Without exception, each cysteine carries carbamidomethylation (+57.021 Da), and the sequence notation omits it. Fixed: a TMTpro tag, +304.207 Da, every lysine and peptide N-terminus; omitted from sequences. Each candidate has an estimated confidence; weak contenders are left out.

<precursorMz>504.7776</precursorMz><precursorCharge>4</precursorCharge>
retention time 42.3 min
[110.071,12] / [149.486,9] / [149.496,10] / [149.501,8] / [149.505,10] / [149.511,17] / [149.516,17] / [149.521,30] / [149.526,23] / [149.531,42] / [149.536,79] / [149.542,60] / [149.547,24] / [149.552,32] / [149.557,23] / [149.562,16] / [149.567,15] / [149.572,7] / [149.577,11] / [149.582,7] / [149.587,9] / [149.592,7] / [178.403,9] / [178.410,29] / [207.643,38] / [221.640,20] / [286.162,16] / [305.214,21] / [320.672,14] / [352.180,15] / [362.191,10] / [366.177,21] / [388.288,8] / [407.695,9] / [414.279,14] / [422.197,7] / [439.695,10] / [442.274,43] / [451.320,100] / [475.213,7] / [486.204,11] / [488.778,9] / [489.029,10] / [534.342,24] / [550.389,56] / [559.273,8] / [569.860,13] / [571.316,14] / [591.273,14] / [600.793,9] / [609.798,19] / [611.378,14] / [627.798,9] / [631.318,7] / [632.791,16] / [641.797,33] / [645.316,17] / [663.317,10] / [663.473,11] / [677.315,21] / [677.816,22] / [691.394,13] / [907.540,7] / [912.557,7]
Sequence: no reliable match

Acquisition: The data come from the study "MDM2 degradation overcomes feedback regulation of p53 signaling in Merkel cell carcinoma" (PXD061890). Organism: Homo sapiens. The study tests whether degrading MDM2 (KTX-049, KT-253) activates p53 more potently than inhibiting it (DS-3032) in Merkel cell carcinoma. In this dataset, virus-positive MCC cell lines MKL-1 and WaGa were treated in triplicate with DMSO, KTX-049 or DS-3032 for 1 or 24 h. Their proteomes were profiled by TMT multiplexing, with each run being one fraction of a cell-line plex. Peptides were produced with trypsin as the protease. Spectra were recorded on Orbitrap Fusion Lumos using HCD fragmentation.